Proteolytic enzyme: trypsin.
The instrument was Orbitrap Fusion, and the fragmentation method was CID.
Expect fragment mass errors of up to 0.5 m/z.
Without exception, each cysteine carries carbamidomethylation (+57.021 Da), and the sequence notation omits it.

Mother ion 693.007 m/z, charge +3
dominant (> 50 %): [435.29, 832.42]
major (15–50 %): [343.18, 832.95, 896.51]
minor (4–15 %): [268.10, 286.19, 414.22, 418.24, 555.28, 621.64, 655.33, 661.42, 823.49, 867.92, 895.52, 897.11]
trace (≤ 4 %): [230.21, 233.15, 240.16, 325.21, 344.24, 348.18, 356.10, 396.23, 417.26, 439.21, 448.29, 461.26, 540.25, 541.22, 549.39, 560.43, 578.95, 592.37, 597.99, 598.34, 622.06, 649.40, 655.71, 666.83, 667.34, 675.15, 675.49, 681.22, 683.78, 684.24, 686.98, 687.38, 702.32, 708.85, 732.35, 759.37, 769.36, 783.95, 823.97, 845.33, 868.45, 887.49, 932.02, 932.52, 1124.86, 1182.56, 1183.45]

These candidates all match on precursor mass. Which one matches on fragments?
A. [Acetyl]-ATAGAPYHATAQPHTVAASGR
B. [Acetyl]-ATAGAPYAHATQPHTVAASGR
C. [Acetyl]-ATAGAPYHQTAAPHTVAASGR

Best fit: B
Ion matches (b and y): 18 for A, 20 for B and 17 for C.

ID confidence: confident
Fragment assignments:
b3-H2O: 268.10
b3: 286.19
b4-H2O: 325.21
b4: 343.18
b5: 414.22
y9^2+: 448.29
y5: 461.26
y16^3+: 555.28
y6: 560.43
y7: 661.42
y13^2+: 666.83
y16-H2O^2+: 823.49
y16^2+: 832.42
y17^2+: 867.92
y9: 895.52
y18^2+: 896.51
y19^2+: 932.02
b12: 1182.56
b12 iso1: 1183.45